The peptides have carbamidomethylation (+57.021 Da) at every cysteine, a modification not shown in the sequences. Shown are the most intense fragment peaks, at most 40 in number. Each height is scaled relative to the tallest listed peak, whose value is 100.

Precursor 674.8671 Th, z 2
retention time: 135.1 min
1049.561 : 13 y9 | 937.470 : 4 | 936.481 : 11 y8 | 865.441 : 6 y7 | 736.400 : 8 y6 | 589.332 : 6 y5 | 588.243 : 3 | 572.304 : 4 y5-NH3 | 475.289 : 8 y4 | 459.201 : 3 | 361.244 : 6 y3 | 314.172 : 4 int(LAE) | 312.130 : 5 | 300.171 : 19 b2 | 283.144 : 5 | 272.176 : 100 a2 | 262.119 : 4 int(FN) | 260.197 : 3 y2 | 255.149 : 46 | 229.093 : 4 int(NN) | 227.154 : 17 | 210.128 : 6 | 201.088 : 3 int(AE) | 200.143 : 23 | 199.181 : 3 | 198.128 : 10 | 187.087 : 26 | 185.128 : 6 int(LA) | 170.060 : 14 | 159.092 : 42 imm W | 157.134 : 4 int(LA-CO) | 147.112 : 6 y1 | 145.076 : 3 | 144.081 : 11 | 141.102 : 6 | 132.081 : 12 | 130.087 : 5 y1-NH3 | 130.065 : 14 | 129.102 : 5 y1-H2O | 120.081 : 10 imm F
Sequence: WILAEFNNTIK (0.99)
Modified residues: none | Molecular formula: C64H97N15O17 | Theoretical neutral mass: 1347.7187 Da | Precursor error: +0.7 ppm | Bond coverage: 9 of 10 | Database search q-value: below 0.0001 | Source protein: Valine--tRNA ligase (valS, B4F2M9) | Protein's organism: Proteus mirabilis

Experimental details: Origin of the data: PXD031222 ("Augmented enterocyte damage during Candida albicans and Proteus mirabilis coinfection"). Species listed for the study: Candida albicans and Proteus mirabilis HI4320. The study asks why coinfection of enterocytes with Candida albicans and Proteus mirabilis causes more host cell damage than either microbe alone. For proteomics, P. mirabilis was grown in plain cell culture medium (KBM) or in Candida-conditioned KBM (CCM) for 5 h. Bacterial pellets (proteome) and supernatants (secretome) were analysed to compare hemolysin HpmA abundance. Conditions of this sample: strain: HI4320; medium: KBM cell culture medium; treatment: none (unconditioned medium); time: 5 h. Digested with trypsin. These spectra were measured on Q Exactive HF.